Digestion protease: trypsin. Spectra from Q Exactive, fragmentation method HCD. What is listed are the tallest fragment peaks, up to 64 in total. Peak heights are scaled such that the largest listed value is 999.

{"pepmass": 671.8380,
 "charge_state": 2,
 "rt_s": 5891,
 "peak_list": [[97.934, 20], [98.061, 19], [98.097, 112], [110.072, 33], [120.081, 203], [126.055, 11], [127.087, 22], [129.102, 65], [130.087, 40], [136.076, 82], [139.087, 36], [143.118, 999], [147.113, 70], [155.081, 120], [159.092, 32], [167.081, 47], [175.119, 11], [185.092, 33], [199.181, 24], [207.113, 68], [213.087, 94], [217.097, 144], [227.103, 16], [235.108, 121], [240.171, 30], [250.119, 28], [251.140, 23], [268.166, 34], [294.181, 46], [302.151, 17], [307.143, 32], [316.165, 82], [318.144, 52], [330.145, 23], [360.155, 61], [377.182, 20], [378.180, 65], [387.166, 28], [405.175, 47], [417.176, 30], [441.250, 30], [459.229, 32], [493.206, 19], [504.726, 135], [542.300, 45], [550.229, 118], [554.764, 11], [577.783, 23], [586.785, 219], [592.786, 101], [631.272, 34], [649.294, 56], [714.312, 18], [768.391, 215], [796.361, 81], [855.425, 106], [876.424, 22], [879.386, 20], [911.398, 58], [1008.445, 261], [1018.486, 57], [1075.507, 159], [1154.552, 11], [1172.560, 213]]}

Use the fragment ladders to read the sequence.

The precursor m/z of 671.8380 at charge 2+ translates to a neutral mass of 1341.661 Da.

From a start of water plus a proton (19.018), the y ions read from the C-terminal end:
y1 147.113: +128.095 = K
y2 294.181: +147.068 = F
y3 441.250: +147.069 = F
y4 542.300: +101.050 = T
y6 768.391: +226.091 = a gap (could be E + P, in either order)
y7 855.425: +87.034 = S
y8 1018.486: +163.061 = Y
y9 1075.507: +57.021 = G
y10 1172.560: +97.053 = P
Going from the last y ion to the whole peptide (MH+): 170.11 = L/I with the terminal +57.02

What the steps support is [Carbamidomethyl]-LPGYS(226.091 Da)TFFK; they leave the rest open. Leu and Ile weigh the same, so both are written L.

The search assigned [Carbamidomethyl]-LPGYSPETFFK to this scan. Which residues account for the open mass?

226.091: PE, 226.095 by calculation
Its calculated mass is 1341.661 Da, and the precursor gives 1341.661.

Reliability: fairly high
Labelled peaks: 147.113 (y1), 294.181 (y2), 441.250 (y3), 542.300 (y4), 768.391 (y6), 855.425 (y7), 1018.486 (y8), 1075.507 (y9), 1172.560 (y10), 586.785 (y10²⁺), 268.166 (b2), 129.102 (y1-H2O), 130.087 (y1-NH3), 1154.552 (y10-H2O), 577.783 (y10-H2O²⁺), 143.118 (a1), 240.171 (a2), 127.087 (internal PG-CO), 155.081 (internal PG), 167.081 (internal SP-H2O), 185.092 (internal SP), 227.103 (internal PE), 318.144 (internal PGY), 405.175 (internal PGYS), 631.272 (internal PGYSPE), 120.081 (imm(F)), 136.076 (imm(Y))